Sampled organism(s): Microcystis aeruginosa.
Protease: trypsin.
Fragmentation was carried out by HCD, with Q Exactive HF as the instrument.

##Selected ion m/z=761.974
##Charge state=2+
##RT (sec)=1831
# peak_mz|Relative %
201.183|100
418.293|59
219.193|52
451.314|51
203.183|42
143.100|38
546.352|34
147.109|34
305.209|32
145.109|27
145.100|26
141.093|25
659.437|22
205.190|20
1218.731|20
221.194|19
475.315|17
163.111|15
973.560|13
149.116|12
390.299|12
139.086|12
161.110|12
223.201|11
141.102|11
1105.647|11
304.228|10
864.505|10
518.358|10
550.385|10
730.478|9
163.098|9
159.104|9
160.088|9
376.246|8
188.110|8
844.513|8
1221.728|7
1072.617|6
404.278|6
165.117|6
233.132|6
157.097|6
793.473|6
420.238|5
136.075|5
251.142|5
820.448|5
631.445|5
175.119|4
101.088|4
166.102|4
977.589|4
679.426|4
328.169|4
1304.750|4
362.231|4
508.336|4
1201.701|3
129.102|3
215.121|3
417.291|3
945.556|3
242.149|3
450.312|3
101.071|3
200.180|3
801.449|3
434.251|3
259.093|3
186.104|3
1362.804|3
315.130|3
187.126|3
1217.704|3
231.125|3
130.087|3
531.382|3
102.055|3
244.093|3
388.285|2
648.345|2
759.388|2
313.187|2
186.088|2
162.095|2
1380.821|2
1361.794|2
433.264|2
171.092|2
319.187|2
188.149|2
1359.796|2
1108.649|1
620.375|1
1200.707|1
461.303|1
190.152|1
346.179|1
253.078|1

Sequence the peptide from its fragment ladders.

The precursor is at m/z 761.974, its charge is 2+, and its neutral mass is 1521.933 Da.

Reading the y ions from the C-terminus, with water plus a proton (19.018) as the start:
y1 451.314: +432.296 = K(+304.21)
y2 550.385: +99.071 = V
y3 679.426: +129.041 = E
y4 793.473: +114.047 = N
y5 864.505: +71.032 = A
y6 977.589: +113.084 = L/I
y 1105.647: +128.058 = possibly Q, or A + G (order not shown)
From the last y ion up to MH+: 417.29 = L/I with the terminal +304.21

Beginning at a proton (1.007), read the b ions from the N-terminus:
b1 418.293: +417.286 = L/I with the terminal +304.21
b2 475.315: +57.022 = G
b3 546.352: +71.037 = A
b4 659.437: +113.085 = L/I
b5 730.478: +71.041 = A
b6 844.513: +114.035 = N
b7 973.560: +129.047 = E
b8 1072.617: +99.057 = V
(MH+ - H2O) less the final b ion: 432.31 = K(+304.21)

With a calculated mass of 1521.934 Da, (itraq8)-LGAIANEVK(itraq8) is the matched peptide. The ladders do not distinguish L from I.

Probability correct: 0.99
Peak annotations:
imm. E: 102.055
internal GAI: 242.149
cleaved tag: 305.209
internal GAIA: 313.187
internal ANE: 315.130
a1: 390.299
b1: 418.293
y1: 451.314
b2: 475.315
a3: 518.358
b3: 546.352
y2: 550.385
a4: 631.445
b4: 659.437
y3: 679.426
b5: 730.478
y4: 793.473
b6: 844.513
y5: 864.505
b7: 973.560
y6: 977.589
b8: 1072.617
y8: 1105.647